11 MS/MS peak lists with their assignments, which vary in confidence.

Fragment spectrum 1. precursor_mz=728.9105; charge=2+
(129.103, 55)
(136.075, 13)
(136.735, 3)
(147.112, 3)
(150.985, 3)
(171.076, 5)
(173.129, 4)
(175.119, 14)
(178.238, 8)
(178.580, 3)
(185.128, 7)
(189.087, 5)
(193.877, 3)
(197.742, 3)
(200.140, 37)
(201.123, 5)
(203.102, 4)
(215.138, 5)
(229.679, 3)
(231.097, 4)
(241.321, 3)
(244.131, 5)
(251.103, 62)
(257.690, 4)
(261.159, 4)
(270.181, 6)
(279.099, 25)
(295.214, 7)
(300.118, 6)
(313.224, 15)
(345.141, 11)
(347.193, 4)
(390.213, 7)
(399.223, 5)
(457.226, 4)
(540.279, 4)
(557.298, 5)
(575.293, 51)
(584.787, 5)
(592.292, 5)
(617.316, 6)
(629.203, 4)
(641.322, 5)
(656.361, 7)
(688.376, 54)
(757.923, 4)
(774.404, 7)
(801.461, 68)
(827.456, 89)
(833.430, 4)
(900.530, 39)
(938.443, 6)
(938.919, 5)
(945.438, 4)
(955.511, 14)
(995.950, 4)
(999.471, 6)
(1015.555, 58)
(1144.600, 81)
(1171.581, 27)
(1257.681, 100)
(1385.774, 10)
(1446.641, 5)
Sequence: AKLEDVILGQGSAR
Match confidence: confident, 99%
Elemental formula: C62H109N19O21 | Bonds covered: 10 of 13
Annotated peaks: 175.12 y1; 390.21 y4; 575.29 y6; 688.38 y7; 801.46 y8; 900.53 y9; 1015.56 y10; 1144.60 y11; 1257.68 y12; 1385.77 y13; 200.14 b2; 313.22 b3; 557.30 b5; 656.36 b6; 295.21 b3-H2O

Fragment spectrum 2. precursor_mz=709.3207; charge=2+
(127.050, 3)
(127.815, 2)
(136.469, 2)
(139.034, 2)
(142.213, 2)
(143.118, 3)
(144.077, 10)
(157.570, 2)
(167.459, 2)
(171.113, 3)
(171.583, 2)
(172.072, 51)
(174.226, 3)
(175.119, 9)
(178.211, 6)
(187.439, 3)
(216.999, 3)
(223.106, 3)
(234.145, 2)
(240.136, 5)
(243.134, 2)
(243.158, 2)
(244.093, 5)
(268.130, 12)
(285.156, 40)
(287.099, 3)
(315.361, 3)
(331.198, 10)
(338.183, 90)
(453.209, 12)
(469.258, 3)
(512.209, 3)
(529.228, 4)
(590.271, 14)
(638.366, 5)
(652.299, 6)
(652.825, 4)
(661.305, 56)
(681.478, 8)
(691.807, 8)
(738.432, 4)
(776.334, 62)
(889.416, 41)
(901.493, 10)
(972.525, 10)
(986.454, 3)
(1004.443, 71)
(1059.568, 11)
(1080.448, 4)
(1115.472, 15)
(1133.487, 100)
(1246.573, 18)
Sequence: NGLEDLDAHDYR
Match confidence: confident, 99%
Elemental formula: C59H88N18O23 | Bonds covered: 11 of 11
Annotated peaks: 175.12 y1; 338.18 y2; 453.21 y3; 590.27 y4; 661.31 y5; 776.33 y6; 889.42 y7; 1004.44 y8; 1133.49 y9; 1246.57 y10; 652.30 y11^2; 172.07 b2; 285.16 b3; 529.23 b5; 1115.47 y9-H2O; 268.13 b3-NH3; 144.08 a2; 143.12 GL-CO internal; 171.11 GL internal; 243.13 LE internal

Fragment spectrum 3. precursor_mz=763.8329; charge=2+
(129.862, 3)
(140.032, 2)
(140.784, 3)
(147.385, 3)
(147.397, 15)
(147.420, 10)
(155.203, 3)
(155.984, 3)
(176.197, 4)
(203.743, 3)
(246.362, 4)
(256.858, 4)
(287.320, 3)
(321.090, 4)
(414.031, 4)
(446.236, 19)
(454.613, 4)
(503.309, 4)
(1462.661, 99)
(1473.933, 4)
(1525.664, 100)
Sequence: [+42.0106]-MM[+15.9949]AEDTTADATRR
Match confidence: tentative, 45%
Close rivals: [+42.0106]-M[+15.9949]MAEDTTADATRR (tentative, 45%)
The fragments leave the site open.
Annotated peaks for the leading candidate: 503.31 y4; 446.24 y8^2; 321.09 b2

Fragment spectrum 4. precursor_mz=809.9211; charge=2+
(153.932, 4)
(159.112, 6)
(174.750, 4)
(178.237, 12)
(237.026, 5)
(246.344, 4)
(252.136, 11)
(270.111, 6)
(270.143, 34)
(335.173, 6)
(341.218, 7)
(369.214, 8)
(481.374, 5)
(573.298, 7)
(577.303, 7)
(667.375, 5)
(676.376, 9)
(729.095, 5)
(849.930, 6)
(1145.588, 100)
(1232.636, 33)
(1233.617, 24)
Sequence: LSSVSPGDTVVIEGMK
Match confidence: fairly confident, 90%
Elemental formula: C69H119N17O25S | Bonds covered: 5 of 15
Annotated peaks: 335.17 y3; 577.30 y5; 676.38 y6; 1145.59 y11; 573.30 y11^2; 1232.64 y12; 270.14 b3-H2O; 369.21 b4-H2O; 270.11 PGD internal

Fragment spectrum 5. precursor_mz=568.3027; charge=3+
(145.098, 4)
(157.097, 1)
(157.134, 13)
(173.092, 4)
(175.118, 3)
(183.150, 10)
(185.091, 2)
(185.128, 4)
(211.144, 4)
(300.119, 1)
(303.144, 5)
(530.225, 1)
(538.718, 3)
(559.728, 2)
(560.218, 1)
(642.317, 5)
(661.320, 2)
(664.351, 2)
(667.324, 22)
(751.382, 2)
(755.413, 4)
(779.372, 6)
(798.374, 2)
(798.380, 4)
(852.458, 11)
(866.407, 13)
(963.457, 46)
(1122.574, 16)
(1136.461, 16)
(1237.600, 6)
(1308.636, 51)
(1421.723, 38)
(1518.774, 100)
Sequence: ALPLADALRDPYTMR
Match confidence: confident, 99%
Elemental formula: C75H123N21O22S | Bonds covered: 7 of 14
Annotated peaks: 175.12 y1; 667.32 y5; 1122.57 y9; 1237.60 y10; 1308.64 y11; 1421.72 y12; 1518.77 y13; 185.13 b2; 751.38 y13-NH3^2; 157.13 a2; 183.15 LP-CO internal; 211.14 LP internal

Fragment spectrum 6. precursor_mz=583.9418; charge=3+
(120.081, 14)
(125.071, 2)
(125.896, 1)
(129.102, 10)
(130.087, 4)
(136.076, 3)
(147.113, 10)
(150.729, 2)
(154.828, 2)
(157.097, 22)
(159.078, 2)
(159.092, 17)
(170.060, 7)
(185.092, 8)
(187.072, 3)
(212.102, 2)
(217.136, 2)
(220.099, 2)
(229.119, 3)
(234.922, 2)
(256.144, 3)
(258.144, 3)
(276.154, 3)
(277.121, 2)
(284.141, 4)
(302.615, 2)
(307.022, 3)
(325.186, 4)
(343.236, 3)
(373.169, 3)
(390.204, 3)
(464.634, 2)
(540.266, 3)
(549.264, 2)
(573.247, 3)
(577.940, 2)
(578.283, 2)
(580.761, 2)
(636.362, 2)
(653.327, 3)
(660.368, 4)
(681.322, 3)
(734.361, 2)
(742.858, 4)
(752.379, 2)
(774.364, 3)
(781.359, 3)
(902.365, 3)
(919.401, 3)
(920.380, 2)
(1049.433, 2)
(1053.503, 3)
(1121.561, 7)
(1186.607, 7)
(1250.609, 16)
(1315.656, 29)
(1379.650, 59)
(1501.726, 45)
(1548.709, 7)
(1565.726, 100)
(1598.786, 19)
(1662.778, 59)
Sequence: SPWEEVRSEM[+15.9949]INEK
Match confidence: confident, 99%
Elemental formula: C74H116N20O27S | Bonds covered: 7 of 13
Annotated peaks: 147.11 y1; 276.15 y2; 1121.56 y9; 1250.61 y10; 1379.65 y11; 1565.73 y12; 1662.78 y13; 185.09 b2; 129.10 y1-H2O; 130.09 y1-NH3; 258.14 y2-H2O; 373.17 y3-NH3; 1186.61 y10-CH4SO; 1315.66 y11-CH4SO; 681.32 y11-H2O^2; 1501.73 y12-CH4SO; 1548.71 y12-NH3; 774.36 y12-H2O^2; 1598.79 y13-CH4SO; 157.10 a2; 577.94 parent-H2O^3; 229.12 EV internal; 256.14 PW-CO internal; 284.14 PW internal; 159.09 W immonium

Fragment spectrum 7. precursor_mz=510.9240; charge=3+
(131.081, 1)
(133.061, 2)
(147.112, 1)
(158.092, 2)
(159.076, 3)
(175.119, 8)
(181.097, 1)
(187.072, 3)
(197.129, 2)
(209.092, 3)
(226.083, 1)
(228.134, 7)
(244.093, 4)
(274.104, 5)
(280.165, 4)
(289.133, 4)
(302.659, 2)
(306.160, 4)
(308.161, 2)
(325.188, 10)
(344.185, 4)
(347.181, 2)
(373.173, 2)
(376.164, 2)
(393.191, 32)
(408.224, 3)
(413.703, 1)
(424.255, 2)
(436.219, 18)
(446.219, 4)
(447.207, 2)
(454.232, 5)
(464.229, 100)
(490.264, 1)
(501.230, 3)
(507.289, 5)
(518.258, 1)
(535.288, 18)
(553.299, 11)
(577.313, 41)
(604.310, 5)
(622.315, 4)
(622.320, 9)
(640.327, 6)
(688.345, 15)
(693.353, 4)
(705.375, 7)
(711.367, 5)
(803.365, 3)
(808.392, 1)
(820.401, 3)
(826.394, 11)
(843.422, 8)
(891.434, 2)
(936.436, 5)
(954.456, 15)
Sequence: EPVQVSADQLASMR
Match confidence: confident, 99%
Elemental formula: C63H107N19O23S | Bonds covered: 10 of 13
Annotated peaks: 175.12 y1; 306.16 y2; 393.19 y3; 464.23 y4; 577.31 y5; 705.38 y6; 820.40 y7; 891.43 y8; 446.22 y8^2; 454.23 b4; 553.30 b5; 640.33 b6; 711.37 b7; 826.39 b8; 954.46 b9; 158.09 y1-NH3; 289.13 y2-NH3; 376.16 y3-NH3; 447.21 y4-NH3; 688.35 y6-NH3; 344.19 y6-H2O^2; 803.37 y7-NH3; 209.09 b2-H2O; 308.16 b3-H2O; 436.22 b4-H2O; 535.29 b5-H2O; 622.32 b6-H2O; 693.35 b7-H2O; 808.39 b8-H2O; 936.44 b9-H2O; 131.08 SA-CO internal; 159.08 SA internal; 187.07 AD internal; 197.13 PV internal; 228.13 VQ internal; 244.09 DQ internal; 274.10 SAD internal; 325.19 PVQ internal; 373.17 VSAD internal; 424.26 PVQV internal

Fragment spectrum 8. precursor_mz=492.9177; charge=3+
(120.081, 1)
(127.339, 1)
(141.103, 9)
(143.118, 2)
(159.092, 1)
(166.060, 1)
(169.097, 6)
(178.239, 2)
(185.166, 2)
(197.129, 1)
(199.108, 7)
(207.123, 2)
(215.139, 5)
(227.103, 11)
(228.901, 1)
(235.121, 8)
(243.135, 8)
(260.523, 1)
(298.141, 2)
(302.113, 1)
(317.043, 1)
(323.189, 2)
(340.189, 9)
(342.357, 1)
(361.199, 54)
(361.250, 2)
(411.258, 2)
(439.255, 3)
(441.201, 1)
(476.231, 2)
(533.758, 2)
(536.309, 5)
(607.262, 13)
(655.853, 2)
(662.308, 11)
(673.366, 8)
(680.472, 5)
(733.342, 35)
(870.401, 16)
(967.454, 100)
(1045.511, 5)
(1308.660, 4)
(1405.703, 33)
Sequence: APELVPHAWDWR
Match confidence: confident, 99%
Elemental formula: C70H97N19O17 | Bonds covered: 10 of 11
Annotated peaks: 361.20 y2; 476.23 y3; 662.31 y4; 733.34 y5; 870.40 y6; 967.45 y7; 533.76 y8^2; 1308.66 y10; 1405.70 y11; 169.10 b2; 298.14 b3; 141.10 a2; 197.13 VP internal; 199.11 PE-CO internal; 207.12 PH-CO internal; 215.14 EL-CO internal; 227.10 PE internal; 235.12 PH internal; 243.14 EL internal; 302.11 WD internal; 340.19 PEL internal; 439.26 PELV internal; 536.31 PELVP internal; 607.26 PHAWD internal; 673.37 PELVPH internal; 159.09 W immonium

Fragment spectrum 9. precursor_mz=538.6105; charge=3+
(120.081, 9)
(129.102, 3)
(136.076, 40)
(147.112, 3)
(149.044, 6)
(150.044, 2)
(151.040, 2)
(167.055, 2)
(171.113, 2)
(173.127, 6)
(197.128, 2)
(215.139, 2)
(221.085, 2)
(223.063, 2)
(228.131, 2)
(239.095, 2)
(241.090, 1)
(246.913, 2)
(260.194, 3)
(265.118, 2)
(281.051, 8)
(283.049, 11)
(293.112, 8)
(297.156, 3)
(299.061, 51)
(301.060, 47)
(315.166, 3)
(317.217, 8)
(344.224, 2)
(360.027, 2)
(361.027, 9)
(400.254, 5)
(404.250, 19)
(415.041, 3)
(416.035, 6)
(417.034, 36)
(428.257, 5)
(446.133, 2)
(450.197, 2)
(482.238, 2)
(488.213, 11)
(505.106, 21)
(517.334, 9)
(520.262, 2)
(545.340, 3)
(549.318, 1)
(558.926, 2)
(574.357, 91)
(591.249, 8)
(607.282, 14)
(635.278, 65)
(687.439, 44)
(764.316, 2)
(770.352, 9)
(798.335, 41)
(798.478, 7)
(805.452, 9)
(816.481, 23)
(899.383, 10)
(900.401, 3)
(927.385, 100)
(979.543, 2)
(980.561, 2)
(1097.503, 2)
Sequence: DRDTFYEIGLSGLK
Match confidence: confident, 99%
Elemental formula: C72H112N18O24 | Bonds covered: 10 of 13
Annotated peaks: 147.11 y1; 260.19 y2; 317.22 y3; 404.25 y4; 517.33 y5; 574.36 y6; 687.44 y7; 344.22 y7^2; 816.48 y8; 979.54 y9; 488.21 b4; 635.28 b5; 798.34 b6; 927.39 b7; 129.10 y1-H2O; 798.48 y8-H2O; 607.28 a5; 770.35 a6; 899.38 a7; 171.11 IG internal; 265.12 YE-CO internal; 293.11 YE internal; 315.17 GLSG internal; 120.08 F immonium; 136.08 Y immonium

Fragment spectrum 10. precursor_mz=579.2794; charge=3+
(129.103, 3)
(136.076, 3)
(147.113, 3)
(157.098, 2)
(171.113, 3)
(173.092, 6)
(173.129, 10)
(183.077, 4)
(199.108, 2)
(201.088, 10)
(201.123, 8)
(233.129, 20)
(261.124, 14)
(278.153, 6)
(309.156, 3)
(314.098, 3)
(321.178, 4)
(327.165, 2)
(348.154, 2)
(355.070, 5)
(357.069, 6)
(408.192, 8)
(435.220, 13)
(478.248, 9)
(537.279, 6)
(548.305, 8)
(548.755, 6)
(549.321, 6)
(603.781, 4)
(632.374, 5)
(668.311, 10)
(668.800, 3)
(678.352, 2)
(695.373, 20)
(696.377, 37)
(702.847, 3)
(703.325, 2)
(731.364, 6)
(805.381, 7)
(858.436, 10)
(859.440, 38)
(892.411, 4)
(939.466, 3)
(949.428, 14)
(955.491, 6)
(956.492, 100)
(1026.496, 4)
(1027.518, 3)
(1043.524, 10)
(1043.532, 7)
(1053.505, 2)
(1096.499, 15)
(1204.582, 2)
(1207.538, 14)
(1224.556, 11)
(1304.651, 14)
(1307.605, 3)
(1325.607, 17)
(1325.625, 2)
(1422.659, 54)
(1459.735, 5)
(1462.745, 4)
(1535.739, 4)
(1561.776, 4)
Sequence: EALPTQFGSHMFQSR
Match confidence: confident, 99%
Elemental formula: C76H114N22O23S | Bonds covered: 10 of 14
Annotated peaks: 537.28 y4; 668.31 y5; 805.38 y6; 892.41 y7; 949.43 y8; 1096.50 y9; 548.76 y9^2; 1224.56 y10; 1325.61 y11; 1422.66 y12; 1535.74 y13; 201.09 b2; 1207.54 y10-NH3; 603.78 y10-H2O^2; 1307.61 y11-H2O; 703.33 y12-NH3^2; 183.08 b2-H2O; 173.09 a2; 309.16 PTQ-H2O internal; 327.17 PTQ internal

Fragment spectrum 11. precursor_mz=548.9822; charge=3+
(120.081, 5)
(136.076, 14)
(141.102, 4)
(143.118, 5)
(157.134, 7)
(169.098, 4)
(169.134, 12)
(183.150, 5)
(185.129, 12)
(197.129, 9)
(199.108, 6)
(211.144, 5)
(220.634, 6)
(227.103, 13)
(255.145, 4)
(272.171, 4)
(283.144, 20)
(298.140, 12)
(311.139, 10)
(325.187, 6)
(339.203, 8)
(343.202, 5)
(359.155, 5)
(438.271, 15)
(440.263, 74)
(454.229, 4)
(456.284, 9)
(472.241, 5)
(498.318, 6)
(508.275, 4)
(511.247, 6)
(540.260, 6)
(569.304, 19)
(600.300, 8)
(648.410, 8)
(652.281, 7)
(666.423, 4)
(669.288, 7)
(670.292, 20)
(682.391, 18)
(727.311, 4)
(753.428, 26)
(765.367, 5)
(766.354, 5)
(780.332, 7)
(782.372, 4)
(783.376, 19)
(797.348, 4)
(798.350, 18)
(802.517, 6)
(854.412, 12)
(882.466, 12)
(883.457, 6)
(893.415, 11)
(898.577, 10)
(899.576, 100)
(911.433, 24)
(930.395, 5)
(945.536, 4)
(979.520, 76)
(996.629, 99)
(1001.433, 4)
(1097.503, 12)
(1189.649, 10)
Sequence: LAATVPLPEALEPAPR
Match confidence: confident, 99%
Elemental formula: C75H125N19O22 | Bonds covered: 9 of 15
Annotated peaks: 272.17 y2; 440.26 y4; 220.63 y4^2; 569.30 y5; 682.39 y6; 753.43 y7; 882.47 y8; 979.52 y9; 1189.65 y11; 185.13 b2; 456.28 b5; 666.42 b7; 255.15 y2-NH3; 339.20 b4-H2O; 438.27 b5-H2O; 648.41 b7-H2O; 945.54 b10-H2O; 157.13 a2; 298.14 PEA internal; 508.28 PLPEA internal

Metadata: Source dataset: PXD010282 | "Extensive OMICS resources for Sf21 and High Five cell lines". Species listed for the study: Spodoptera frugiperda and Trichoplusia ni. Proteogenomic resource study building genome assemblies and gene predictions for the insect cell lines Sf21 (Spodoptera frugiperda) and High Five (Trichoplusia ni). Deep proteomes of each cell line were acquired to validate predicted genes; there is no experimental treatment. The enzyme used for digestion was trypsin. Charge deconvolution was applied to those fragments whose charge was readable.